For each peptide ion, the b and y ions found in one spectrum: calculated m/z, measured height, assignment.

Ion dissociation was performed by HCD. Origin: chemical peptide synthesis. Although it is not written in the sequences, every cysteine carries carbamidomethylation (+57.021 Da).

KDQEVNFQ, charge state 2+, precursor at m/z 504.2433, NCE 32
'147.076': 100 [y1] | '244.129': 10 [b2] | '251.119': 2 [b4^2] | '294.145': 34 [y2] | '372.188': 7 [b3] | '408.188': 2 [y3]
'431.209': 2 [b7^2] | '501.230': 26 [b4] | '507.256': 1 [y4] | '600.299': 23 [b5] | '714.342': 33 [b6] | '861.410': 11 [b7]

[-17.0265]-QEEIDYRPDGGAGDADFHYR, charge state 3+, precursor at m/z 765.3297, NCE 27
'175.119': 7 [y1] | '238.124': 6 [y3^2] | '241.082': 26 [b2] | '311.658': 13 [y4^2] | '338.182': 14 [y2] | '369.172': 6 [y5^2]
'370.124': 39 [b3] | '404.690': 20 [y6^2] | '462.204': 7 [y7^2] | '475.241': 13 [y3] | '483.209': 10 [b4] | '490.715': 20 [y8^2]
'526.233': 8 [y9^2] | '554.744': 3 [y10^2] | '583.255': 9 [y11^2] | '598.235': 8 [b5] | '622.310': 22 [y4] | '689.295': 14 [y13^2]
'737.337': 19 [y5] | '767.345': 22 [y14^2] | '808.374': 18 [y6] | '848.877': 52 [y15^2] | '906.390': 100 [y16^2] | '917.400': 12 [b7]
'923.401': 9 [y7] | '962.932': 17 [y17^2] | '978.903': 2 [b18^2] | '980.422': 17 [y8] | '1027.454': 5 [y18^2] | '1051.459': 3 [y9]
'1108.481': 1 [y10] | '1129.480': 5 [b9] | '1165.502': 7 [y11] | '1186.501': 2 [b10] | '1243.523': 7 [b11] | '1280.529': 1 [y12]
'1314.560': 5 [b12] | '1371.581': 2 [b13] | '1377.582': 3 [y13] | '1486.608': 5 [b14] | '1672.672': 2 [b16]

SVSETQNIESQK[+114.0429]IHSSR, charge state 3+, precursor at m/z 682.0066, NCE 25
'187.108': 20 [b2] | '262.151': 1 [y2] | '274.140': 4 [b3] | '349.183': 3 [y3] | '403.182': 1 [b4] | '486.242': 6 [y4]
'528.781': 3 [y8^2] | '593.302': 6 [y9^2] | '599.326': 2 [y5] | '649.844': 4 [y10^2] | '706.866': 10 [y11^2] | '770.895': 8 [y12^2]
'821.419': 24 [y13^2] | '841.464': 1 [y6] | '885.940': 9 [y14^2] | '929.456': 100 [y15^2] | '1056.554': 2 [y8] | '1185.597': 3 [y9]

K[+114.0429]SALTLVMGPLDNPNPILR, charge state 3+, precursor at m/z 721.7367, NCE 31
'175.119': 11 [y1] | '249.674': 1 [y4^2] | '288.203': 9 [y2] | '330.177': 2 [b2] | '355.221': 14 [y6^2] | '364.719': 3 [b6^2]
'401.214': 4 [b3] | '401.287': 1 [y3] | '414.253': 8 [b7^2] | '479.773': 2 [b8^2] | '498.340': 30 [y4] | '508.284': 5 [b9^2]
'556.810': 3 [b10^2] | '574.825': 66 [y10^2] | '603.336': 29 [y11^2] | '612.383': 8 [y5] | '615.346': 13 [b5] | '668.856': 8 [y12^2]
'709.436': 100 [y6] | '718.390': 2 [y13^2] | '728.430': 54 [b6] | '823.478': 44 [y7] | '827.499': 59 [b7] | '833.435': 1 [b15^2]
'938.505': 52 [y8] | '958.539': 25 [b8] | '1015.560': 34 [b9] | '1051.589': 10 [y9] | '1148.642': 31 [y10] | '1205.664': 26 [y11]
'1336.704': 10 [y12] | '1454.767': 2 [b13]

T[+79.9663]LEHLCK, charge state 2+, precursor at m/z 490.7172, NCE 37
'147.113': 100 [y1] | '279.147': 22 [y4^2] | '307.143': 100 [y2] | '400.210': 9 [y6^2] | '420.228': 63 [y3] | '557.286': 79 [y4]
'686.329': 37 [y5] | '799.413': 28 [y6]

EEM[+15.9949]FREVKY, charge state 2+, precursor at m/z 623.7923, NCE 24
'182.081': 10 [y1] | '259.092': 9 [b2] | '310.176': 38 [y2] | '406.128': 5 [b3] | '409.245': 23 [y3] | '469.208': 6 [b7^2]
'494.750': 17 [y7^2] | '533.255': 64 [b8^2] | '559.271': 12 [y8^2] | '709.297': 5 [b5] | '838.340': 36 [b6] | '937.408': 100 [b7]
'988.492': 7 [y7] | '1065.503': 11 [b8]

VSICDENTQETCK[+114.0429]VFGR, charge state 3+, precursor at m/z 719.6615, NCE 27
'175.119': 8 [y1] | '187.108': 31 [b2] | '232.140': 37 [y2] | '300.192': 5 [b3] | '379.209': 63 [y3] | '440.727': 12 [y6^2]
'478.277': 27 [y4] | '491.250': 6 [y7^2] | '670.325': 9 [y10^2] | '727.346': 13 [y11^2] | '791.868': 20 [y12^2] | '849.381': 41 [y13^2]
'880.446': 26 [y6] | '929.396': 100 [y14^2] | '981.493': 45 [y7] | '985.938': 34 [y15^2] | '1029.454': 34 [y16^2] | '1110.536': 51 [y8]
'1238.595': 22 [y9] | '1339.642': 14 [y10] | '1453.685': 7 [y11]

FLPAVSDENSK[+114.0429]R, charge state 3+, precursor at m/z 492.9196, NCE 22
'261.160': 12 [b2] | '504.289': 1 [y3] | '524.755': 3 [y8^2] | '560.273': 2 [y9^2] | '608.799': 100 [y10^2] | '618.332': 2 [y4]
'665.341': 1 [y11^2] | '747.374': 1 [y5] | '862.401': 1 [y6] | '949.433': 4 [y7] | '1048.502': 2 [y8]

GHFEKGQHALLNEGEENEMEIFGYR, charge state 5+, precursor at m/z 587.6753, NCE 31
'175.119': 26 [y1] | '195.088': 26 [b2] | '271.640': 8 [y4^2] | '328.182': 5 [y5^2] | '338.182': 8 [y2] | '342.156': 8 [b3]
'395.204': 69 [y3] | '444.898': 5 [b12^3] | '471.199': 5 [b4] | '487.913': 5 [b13^3] | '496.738': 13 [b9^2] | '506.920': 5 [b14^3]
'542.272': 100 [y4] | '553.281': 26 [b10^2] | '609.823': 18 [b11^2] | '630.962': 5 [b17^3] | '655.356': 54 [y5] | '666.844': 23 [b12^2]
'673.977': 21 [b18^3] | '731.365': 13 [b13^2] | '759.876': 15 [b14^2] | '784.399': 41 [y6] | '824.397': 21 [b15^2] | '888.919': 15 [b16^2]
'915.439': 18 [y7] | '921.433': 5 [b8] | '945.940': 13 [b17^2] | '1010.461': 15 [b18^2] | '1044.482': 5 [y8]

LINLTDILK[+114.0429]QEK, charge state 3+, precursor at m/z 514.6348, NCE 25
'147.113': 4 [y1] | '227.175': 29 [b2] | '276.155': 3 [y2] | '323.680': 3 [y4^2] | '341.218': 9 [b3] | '380.222': 7 [y5^2]
'404.214': 10 [y3] | '436.764': 6 [y6^2] | '454.302': 3 [b4] | '494.277': 2 [y7^2] | '544.801': 13 [y8^2] | '555.350': 1 [b5]
'601.343': 18 [y9^2] | '646.352': 27 [y4] | '658.364': 100 [y10^2] | '670.377': 13 [b6] | '714.906': 22 [y11^2] | '759.436': 19 [y5]
'783.461': 6 [b7] | '872.520': 5 [y6] | '987.547': 9 [y7] | '1088.595': 17 [y8]